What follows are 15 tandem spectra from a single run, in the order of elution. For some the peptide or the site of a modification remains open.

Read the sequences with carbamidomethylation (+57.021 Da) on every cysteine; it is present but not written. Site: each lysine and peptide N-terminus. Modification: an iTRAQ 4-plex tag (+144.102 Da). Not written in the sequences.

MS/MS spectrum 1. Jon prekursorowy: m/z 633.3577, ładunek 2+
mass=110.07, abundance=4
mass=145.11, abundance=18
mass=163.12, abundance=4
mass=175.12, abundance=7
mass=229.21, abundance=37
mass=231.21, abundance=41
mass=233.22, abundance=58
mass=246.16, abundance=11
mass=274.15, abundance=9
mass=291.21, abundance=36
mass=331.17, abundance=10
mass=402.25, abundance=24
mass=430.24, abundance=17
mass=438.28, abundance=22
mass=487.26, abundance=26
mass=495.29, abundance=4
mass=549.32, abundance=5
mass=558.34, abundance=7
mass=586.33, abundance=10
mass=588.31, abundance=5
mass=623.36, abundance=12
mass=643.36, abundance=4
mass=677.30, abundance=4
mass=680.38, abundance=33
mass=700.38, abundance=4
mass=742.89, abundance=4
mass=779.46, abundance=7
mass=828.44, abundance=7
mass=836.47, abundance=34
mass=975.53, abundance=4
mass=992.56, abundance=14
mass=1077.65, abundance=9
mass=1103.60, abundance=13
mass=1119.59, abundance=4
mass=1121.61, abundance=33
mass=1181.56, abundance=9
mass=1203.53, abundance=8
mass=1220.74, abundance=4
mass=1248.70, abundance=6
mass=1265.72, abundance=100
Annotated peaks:
291.21: y_1 +K
438.28: y_2 +F
623.36: y_4 +GQ
680.38: y_5 +G
779.46: y_6 +V
836.47: y_7 +G
992.56: y_9 +GV
274.15: b_1 +E
331.17: b_2 +G
430.24: b_3 +V
487.26: b_4 +G
586.33: b_5 +V
643.36: b_6 +G
700.38: b_7 +G
828.44: b_8 +Q
549.32: y_3-NH3
246.16: a_1
402.25: a_3
558.34: a_5
145.11: whole tag
Best candidate: EGVGVGGQFK [secure]
Residues the ladder does not order: none

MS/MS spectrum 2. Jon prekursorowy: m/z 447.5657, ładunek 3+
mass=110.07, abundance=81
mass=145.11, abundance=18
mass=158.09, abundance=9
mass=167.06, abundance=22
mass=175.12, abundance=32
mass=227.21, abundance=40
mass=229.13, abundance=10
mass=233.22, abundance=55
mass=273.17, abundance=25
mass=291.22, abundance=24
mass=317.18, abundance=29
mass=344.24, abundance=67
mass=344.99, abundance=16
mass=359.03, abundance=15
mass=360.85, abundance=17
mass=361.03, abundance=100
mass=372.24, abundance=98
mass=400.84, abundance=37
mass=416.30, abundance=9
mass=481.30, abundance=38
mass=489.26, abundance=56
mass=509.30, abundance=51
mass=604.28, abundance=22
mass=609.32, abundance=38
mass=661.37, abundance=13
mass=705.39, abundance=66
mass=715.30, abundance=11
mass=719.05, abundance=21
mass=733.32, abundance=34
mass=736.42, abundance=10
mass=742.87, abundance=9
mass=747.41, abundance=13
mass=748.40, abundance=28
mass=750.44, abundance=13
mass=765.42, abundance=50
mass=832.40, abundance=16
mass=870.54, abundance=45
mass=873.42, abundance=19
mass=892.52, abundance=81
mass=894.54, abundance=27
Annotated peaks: none made
Best candidate: no reliable match

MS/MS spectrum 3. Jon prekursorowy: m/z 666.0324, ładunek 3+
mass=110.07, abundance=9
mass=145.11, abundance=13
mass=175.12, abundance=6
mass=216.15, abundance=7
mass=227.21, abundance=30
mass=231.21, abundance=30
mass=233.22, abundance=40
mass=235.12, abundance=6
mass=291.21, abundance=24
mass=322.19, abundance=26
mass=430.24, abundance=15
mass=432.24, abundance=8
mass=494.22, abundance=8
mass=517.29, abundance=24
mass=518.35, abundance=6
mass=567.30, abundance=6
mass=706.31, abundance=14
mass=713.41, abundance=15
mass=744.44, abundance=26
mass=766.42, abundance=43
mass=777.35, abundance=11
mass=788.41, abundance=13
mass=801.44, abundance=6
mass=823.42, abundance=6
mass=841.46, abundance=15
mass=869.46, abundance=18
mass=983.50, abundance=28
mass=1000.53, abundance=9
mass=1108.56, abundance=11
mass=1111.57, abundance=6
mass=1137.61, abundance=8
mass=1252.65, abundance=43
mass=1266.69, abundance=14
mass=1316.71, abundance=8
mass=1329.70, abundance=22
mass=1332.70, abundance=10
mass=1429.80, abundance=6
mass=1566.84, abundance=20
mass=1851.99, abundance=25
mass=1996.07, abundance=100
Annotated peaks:
291.21: y_1 +K
518.35: y_3 +LN
744.44: y_5 +PE
1316.71: y_8 +YKD(+21.98)
1429.80: y_9 +I
1566.84: y_10 +H
216.15: b_1 +A
430.24: b_3 +VD
567.30: b_4 +H
1252.65: b_8
1332.70: b_9-NH3
1996.07: parent
110.07: immonium H
145.11: whole tag
Best candidate: AVDHIYKDPELNK with a sodium ion in place of a proton (+21.982 Da) (unlocalised) [probable]

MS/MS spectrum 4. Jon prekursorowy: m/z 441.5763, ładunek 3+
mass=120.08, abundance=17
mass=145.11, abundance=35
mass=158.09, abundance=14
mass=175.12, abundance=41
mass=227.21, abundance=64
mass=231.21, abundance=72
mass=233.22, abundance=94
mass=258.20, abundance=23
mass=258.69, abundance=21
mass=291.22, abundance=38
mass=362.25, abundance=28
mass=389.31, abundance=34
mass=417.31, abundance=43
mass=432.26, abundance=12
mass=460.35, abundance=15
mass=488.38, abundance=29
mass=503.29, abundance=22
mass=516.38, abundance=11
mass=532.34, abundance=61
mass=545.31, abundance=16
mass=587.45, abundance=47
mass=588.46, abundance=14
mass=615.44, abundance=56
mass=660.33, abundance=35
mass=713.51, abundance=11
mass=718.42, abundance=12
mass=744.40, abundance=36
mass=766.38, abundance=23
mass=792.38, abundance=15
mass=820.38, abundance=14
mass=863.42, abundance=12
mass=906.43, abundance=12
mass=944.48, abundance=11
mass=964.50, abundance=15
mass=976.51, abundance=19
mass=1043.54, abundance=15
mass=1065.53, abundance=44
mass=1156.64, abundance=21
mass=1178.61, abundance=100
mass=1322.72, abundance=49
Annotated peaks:
175.12: y_1 +R
744.40: y_7
1065.53: y_10 +VAE(+21.98)
258.20: b_1 +L
158.09: y_1-NH3
1322.72: parent
145.11: whole tag
Best candidate: LVAEANAEAIR, carrying a sodium ion in place of a proton (+21.982 Da) at an undetermined site [uncertain]

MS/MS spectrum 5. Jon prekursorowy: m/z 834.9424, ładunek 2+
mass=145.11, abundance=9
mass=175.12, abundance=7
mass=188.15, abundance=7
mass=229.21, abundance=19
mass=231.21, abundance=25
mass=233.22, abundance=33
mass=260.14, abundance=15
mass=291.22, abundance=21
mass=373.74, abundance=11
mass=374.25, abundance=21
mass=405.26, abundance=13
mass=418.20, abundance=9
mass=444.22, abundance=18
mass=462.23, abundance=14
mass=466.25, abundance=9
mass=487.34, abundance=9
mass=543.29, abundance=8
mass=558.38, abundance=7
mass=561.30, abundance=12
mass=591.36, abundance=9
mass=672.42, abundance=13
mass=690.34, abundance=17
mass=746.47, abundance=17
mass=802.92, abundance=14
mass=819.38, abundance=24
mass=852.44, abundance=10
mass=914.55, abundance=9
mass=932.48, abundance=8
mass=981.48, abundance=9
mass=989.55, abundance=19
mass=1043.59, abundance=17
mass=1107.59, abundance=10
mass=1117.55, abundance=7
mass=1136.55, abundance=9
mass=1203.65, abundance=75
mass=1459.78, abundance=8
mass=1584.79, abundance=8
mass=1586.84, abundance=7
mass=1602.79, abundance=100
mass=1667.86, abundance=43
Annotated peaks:
291.22: y_1 +K
1107.59: y_8
260.14: b_1 +D
462.23: b_3 +TT
561.30: b_4 +V
690.34: b_5 +E
819.38: b_6 +E
932.48: b_7 +I
1117.55: b_9 +NA
374.25: y_2-CH4SO
487.34: y_3-CH4SO
558.38: y_4-CH4SO
672.42: y_5-CH4SO
914.55: y_7-CH4SO
1043.59: y_8-CH4SO
444.22: b_3-H2O
543.29: b_4-H2O
145.11: whole tag
Best candidate: DTTVEEINALM(+15.99)K isolated at M+1 [secure]
Residues the ladder does not order: N8-A9, L10-M11

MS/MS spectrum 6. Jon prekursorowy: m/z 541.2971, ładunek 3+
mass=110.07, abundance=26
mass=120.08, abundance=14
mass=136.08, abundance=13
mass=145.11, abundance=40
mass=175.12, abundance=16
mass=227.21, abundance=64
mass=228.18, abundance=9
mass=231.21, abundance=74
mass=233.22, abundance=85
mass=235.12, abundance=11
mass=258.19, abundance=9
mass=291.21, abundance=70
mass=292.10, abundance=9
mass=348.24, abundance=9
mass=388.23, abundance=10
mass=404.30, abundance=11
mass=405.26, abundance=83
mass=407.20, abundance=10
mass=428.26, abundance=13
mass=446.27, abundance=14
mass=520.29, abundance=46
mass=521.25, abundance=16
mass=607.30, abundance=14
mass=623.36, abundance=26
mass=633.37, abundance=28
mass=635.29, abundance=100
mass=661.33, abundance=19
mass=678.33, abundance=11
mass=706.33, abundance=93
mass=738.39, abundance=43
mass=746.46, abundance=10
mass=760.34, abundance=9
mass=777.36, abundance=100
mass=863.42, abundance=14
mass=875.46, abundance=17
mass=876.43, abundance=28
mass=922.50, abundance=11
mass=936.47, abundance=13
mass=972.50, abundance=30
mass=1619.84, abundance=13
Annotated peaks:
291.21: y_1 +K
405.26: y_2 +N
520.29: y_3 +N(+0.98)
633.37: y_4 +L
746.46: y_5 +L
407.20: b_2 +FD
521.25: b_3 +N
635.29: b_4 +N
706.33: b_5 +A
777.36: b_6 +A
876.43: b_7 +V
388.23: y_2-NH3
760.34: b_6-NH3
972.50: b_8-NH3
607.30: a_4
678.33: a_5
120.08: immonium F
145.11: whole tag
Best candidate: FDNNAAVLLN(+0.98)NK [secure]
Residues the ladder does not order: F1-D2

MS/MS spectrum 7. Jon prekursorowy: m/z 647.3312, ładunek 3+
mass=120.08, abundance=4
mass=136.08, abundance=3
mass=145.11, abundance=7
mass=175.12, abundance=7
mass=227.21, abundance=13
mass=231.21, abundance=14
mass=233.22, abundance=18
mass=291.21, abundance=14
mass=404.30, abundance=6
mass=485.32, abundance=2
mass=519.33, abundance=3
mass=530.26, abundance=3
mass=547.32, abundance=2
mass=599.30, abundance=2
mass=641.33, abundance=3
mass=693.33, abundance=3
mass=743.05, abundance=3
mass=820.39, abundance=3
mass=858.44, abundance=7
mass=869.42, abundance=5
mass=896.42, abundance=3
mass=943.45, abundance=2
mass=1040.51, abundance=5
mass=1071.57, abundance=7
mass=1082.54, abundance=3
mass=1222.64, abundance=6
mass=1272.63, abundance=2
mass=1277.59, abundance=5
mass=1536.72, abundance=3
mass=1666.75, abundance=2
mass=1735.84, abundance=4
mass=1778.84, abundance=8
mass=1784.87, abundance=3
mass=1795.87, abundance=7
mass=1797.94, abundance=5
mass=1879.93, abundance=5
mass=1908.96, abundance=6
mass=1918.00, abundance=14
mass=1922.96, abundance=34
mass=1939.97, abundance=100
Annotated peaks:
175.12: y_1 +R
858.44: y_7
1071.57: y_9 +GR
869.42: b_6
1082.54: b_8 +GR
1536.72: y_13-NH3
1277.59: b_10-NH3
641.33: parent-H2O+++
1939.97: parent
145.11: whole tag
Best candidate: LESMIEGRPDWVVSR plus a sodium ion in place of a proton (+21.982 Da), site not determined [uncertain]

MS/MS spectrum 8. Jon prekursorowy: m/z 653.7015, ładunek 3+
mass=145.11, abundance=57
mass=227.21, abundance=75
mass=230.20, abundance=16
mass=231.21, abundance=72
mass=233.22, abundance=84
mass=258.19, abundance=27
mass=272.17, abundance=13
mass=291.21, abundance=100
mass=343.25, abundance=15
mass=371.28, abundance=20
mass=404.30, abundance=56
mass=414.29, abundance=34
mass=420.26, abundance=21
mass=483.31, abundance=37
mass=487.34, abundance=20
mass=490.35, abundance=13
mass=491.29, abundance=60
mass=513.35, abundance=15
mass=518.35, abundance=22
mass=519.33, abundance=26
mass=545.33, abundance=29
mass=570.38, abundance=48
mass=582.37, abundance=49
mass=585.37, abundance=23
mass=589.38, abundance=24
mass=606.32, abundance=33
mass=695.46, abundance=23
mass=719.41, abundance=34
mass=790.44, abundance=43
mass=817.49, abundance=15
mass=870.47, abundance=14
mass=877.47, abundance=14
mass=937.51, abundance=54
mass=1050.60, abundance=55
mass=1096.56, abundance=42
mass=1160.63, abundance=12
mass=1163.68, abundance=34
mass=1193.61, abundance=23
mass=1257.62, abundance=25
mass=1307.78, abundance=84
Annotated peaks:
291.21: y_1 +K
404.30: y_2 +I
519.33: y_3 +D
483.31: b_3 +QPL
582.37: b_4 +V
695.46: b_5 +L
145.11: whole tag
Best candidate: QPLVLTEN(+0.98)AESLDIK [favoured]

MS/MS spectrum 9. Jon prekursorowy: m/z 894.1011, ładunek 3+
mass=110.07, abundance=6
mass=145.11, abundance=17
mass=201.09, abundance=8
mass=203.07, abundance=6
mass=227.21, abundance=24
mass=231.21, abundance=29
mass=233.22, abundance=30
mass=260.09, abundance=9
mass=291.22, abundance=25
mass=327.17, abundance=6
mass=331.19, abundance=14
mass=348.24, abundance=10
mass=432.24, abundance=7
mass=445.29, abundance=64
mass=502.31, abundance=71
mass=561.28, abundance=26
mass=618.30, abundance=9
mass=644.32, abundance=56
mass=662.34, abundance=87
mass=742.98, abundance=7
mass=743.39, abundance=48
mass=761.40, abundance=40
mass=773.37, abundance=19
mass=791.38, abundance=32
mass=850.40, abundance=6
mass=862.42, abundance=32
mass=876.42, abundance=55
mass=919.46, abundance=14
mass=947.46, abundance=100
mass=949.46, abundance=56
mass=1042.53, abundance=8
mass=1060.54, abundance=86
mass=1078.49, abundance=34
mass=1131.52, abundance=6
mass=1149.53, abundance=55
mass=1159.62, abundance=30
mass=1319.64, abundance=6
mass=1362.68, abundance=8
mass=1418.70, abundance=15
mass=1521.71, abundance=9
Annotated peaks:
291.22: y_1 +K
348.24: y_2 +G
445.29: y_3 +P
502.31: y_4 +G
791.38: y_6 +EC
862.42: y_7 +A
949.46: y_8 +S
1078.49: y_9 +E
1149.53: y_10 +A
1319.64: y_12 +GI
1521.71: y_14 +SD
331.19: b_1 +W
432.24: b_2 +T
561.28: b_3 +E
761.40: b_5 +TV
876.42: b_6 +N(+0.98)
947.46: b_7 +A
1060.54: b_8 +L
1159.62: b_9 +V
1418.70: b_12 +SDG
773.37: y_6-H2O
1131.52: y_10-H2O
644.32: b_4-H2O
743.39: b_5-H2O
1042.53: b_8-H2O
919.46: a_7
201.09: AE internal
203.07: SD internal
260.09: SDG internal
145.11: whole tag
Best candidate: WTETVN(+0.98)ALVSDGIAESAECGPGK [secure]
Residues the ladder does not order: T4-V5, S10-D11, E18-C19

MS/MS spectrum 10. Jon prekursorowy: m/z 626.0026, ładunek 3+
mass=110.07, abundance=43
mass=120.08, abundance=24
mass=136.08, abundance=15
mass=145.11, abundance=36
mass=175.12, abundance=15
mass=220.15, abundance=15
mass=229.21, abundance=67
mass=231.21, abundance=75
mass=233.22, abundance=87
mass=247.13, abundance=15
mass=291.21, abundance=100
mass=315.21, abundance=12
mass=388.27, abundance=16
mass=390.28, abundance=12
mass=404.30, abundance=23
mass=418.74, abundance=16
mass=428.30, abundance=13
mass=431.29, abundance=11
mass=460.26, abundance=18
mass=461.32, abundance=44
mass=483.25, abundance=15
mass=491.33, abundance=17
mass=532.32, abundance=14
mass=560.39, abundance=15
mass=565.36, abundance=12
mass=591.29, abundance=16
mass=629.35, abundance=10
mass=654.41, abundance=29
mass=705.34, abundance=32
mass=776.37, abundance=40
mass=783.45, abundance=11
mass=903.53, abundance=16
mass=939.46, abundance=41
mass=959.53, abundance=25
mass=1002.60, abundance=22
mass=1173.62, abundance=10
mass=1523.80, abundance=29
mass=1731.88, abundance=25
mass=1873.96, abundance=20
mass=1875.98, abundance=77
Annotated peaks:
291.21: y_1 +K
404.30: y_2 +L
461.32: y_3 +G
1173.62: y_9
1523.80: y_12 +HNV
939.46: b_7
110.07: immonium H
120.08: immonium F
145.11: whole tag
Best candidate: AHHNVVDFLTDGLK and a sodium ion in place of a proton (+21.982 Da), position not fixed by the fragments [uncertain]

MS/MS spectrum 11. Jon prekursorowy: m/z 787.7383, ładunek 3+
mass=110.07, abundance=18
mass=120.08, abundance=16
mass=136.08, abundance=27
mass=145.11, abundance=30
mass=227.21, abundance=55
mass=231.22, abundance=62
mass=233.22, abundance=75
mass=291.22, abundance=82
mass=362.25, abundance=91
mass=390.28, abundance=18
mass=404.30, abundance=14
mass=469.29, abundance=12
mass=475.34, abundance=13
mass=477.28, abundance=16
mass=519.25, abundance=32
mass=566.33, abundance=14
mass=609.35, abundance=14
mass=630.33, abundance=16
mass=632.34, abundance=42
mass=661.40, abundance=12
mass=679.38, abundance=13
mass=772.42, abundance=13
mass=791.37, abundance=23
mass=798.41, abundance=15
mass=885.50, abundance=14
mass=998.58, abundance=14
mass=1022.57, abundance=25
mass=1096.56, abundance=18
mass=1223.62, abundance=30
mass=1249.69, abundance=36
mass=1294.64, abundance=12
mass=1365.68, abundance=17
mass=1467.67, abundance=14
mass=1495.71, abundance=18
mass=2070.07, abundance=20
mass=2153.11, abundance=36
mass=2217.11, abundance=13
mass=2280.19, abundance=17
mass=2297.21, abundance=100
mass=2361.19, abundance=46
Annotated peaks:
291.22: y_1 +K
362.25: y_2 +A
477.28: y_3 +D
661.40: y_5 +AL
2070.07: y_19
469.29: b_3-CH4SO
1223.62: b_10-CH4SO
1365.68: b_12-CH4SO
2361.19: parent
136.08: immonium Y
145.11: whole tag
Best candidate: M(+15.99)LQAYGALEQAAAAEALDAK, carrying a sodium ion in place of a proton (+21.982 Da) at an undetermined site [uncertain]

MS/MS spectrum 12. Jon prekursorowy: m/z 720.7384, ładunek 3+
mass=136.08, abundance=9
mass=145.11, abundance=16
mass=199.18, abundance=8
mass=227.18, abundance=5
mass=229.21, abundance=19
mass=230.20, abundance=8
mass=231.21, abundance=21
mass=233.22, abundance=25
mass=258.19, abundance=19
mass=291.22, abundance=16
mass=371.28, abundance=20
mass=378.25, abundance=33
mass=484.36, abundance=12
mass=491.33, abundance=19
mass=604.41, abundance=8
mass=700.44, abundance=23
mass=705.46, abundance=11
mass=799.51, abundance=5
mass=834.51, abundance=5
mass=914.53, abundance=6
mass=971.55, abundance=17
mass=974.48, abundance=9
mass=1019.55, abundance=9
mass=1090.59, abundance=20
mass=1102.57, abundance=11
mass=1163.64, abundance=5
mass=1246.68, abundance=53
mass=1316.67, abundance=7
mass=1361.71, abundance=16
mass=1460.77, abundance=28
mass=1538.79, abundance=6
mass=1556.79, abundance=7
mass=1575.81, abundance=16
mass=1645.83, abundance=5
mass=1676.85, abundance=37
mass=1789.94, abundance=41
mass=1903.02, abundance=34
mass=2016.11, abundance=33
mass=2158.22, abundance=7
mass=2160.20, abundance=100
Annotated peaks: none made
Best candidate: no reliable match

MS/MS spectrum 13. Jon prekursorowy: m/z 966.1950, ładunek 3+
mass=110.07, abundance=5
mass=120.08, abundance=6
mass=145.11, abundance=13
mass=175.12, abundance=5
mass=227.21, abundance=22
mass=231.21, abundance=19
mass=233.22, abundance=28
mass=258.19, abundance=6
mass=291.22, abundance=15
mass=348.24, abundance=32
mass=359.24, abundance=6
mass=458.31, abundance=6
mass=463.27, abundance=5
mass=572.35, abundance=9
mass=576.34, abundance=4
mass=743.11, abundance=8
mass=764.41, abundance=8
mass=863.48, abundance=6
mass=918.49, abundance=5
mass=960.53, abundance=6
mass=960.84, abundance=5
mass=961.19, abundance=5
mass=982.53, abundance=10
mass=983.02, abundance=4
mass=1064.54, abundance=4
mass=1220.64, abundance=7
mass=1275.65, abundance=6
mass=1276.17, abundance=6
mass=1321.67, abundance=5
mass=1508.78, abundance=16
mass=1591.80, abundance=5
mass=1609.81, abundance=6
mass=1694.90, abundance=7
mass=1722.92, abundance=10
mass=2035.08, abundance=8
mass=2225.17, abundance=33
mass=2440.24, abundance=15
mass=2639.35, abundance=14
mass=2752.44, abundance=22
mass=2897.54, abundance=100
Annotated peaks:
291.22: y_1 +K
348.24: y_2 +G
258.19: b_1 +L
359.24: b_2 +T
458.31: b_3 +V
572.35: b_4 +N
1508.78: b_11
1609.81: b_12 +T
1722.92: b_13 +L
918.49: b_14++ +L
982.53: b_15++ +Q
2035.08: b_16 +A
1591.80: b_12-H2O
960.53: parent-NH3+++
145.11: whole tag
Best candidate: LTVNTPAEEKDTLLQAVGMLNGK with a sodium ion in place of a proton (+21.982 Da); the site is not settled [probable]

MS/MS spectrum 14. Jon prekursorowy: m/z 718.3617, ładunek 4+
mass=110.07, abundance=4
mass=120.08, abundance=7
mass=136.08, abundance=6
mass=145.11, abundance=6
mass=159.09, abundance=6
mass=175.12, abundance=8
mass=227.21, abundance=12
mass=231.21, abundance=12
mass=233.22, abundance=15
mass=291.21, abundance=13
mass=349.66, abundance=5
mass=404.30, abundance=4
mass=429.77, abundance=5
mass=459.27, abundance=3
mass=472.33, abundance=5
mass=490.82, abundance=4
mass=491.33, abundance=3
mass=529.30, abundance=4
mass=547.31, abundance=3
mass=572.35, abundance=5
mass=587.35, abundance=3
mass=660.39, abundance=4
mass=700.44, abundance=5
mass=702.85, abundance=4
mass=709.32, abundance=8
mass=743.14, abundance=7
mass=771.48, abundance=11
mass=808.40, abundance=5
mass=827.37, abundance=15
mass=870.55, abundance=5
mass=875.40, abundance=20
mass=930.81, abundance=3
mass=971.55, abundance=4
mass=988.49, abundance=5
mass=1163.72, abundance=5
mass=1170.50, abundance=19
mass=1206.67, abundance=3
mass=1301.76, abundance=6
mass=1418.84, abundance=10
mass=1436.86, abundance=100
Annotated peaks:
175.12: y_1 +R
875.40: y_7
988.49: y_8 +L
709.32: b_5
808.40: b_6 +V
120.08: immonium F
136.08: immonium Y
145.11: whole tag
Best candidate: DYATNVLSFALNEGEILPCQVSER isolated at M+1 [uncertain]

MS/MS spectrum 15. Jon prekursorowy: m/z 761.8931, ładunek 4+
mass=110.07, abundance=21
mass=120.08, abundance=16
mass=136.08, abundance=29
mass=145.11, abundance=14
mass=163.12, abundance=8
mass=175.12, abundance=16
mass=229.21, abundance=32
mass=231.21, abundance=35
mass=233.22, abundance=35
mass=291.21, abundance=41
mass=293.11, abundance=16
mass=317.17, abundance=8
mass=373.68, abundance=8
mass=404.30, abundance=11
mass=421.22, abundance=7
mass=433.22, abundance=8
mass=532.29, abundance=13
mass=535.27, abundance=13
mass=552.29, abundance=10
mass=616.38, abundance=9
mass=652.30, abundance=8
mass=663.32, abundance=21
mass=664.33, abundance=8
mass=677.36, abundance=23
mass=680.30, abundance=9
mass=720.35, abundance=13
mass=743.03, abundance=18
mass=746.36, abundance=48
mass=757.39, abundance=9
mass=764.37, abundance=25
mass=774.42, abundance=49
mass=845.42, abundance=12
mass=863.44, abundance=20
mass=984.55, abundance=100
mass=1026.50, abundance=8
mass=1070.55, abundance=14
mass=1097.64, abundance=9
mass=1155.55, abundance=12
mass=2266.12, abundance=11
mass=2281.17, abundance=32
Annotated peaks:
175.12: y_1 +R
677.36: y_5
774.42: y_6 +P
984.55: y_8 +PL
1097.64: y_9 +L
2281.17: y_19
421.22: b_2 +FE
535.27: b_4 +GG
663.32: b_5 +Q
764.37: b_6 +T
863.44: b_7 +V
1026.50: b_8 +Y
1155.55: b_9 +E
746.36: b_6-H2O
845.42: b_7-H2O
757.39: parent-H2O++++
293.11: YE internal
110.07: immonium H
120.08: immonium F
136.08: immonium Y
145.11: whole tag
Best candidate: FEGGQTVYELLEQN(+0.98)GHLPLPPYIER [secure]
Residues the ladder does not order: F1-E2, L10-H16, P18-L19, P21-E24

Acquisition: Source organism: Neisseria gonorrhoeae. The study compares the whole-cell proteomes of three extended-spectrum cephalosporin-resistant Neisseria gonorrhoeae clinical isolates with the susceptible reference strain ATCC 49226 to explore resistance mechanisms. All four strains were labelled with iTRAQ 4plex, mixed, and fractionated by high-pH reversed-phase chromatography before low-pH nano-LC-MS/MS. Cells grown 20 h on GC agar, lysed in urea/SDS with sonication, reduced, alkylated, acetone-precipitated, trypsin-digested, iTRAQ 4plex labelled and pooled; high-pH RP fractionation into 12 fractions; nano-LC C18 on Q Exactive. The sample was digested using trypsin. What were the spectra measured on? Q Exactive.